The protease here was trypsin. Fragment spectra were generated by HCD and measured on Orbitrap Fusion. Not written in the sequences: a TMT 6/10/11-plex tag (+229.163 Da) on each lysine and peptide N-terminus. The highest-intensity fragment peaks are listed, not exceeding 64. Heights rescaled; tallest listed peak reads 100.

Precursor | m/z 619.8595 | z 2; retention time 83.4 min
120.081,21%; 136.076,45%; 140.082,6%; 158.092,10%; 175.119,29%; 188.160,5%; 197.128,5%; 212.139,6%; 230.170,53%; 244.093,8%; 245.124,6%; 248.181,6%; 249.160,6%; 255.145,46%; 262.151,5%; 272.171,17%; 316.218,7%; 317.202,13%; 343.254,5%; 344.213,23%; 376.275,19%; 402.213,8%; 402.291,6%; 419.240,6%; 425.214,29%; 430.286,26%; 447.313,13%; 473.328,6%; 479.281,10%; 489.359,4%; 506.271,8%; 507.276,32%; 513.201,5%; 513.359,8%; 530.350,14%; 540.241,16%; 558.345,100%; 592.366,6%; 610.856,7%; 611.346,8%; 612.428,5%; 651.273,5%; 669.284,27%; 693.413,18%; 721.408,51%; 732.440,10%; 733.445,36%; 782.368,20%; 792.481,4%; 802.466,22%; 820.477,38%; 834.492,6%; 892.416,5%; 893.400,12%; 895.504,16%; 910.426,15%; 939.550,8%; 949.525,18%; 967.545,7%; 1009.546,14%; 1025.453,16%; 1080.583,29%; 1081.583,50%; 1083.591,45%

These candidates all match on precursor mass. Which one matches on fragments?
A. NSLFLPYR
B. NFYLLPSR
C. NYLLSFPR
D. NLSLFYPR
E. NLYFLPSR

C - NYLLSFPR. The counts of b and y ions that match are 3 for A, 4 for B, 11 for C, 5 for D and 4 for E.

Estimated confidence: 99%
Peak identities: 175.119 -> y1; 272.171 -> y2; 419.240 -> y3; 506.271 -> y4; 732.440 -> y6; 895.504 -> y7; 344.213 -> b1; 507.276 -> b2; 733.445 -> b4; 820.477 -> b5; 967.545 -> b6; 158.092 -> y1-NH3; 255.145 -> y2-NH3; 402.213 -> y3-NH3; 245.124 -> y4-NH3++; 802.466 -> b5-H2O; 316.218 -> a1; 479.281 -> a2; 592.366 -> a3; 792.481 -> a5; 939.550 -> a6; 610.856 -> precursor-H2O++; 611.346 -> precursor-NH3++; 120.081 -> F immonium; 136.076 -> Y immonium; 230.170 -> tag ion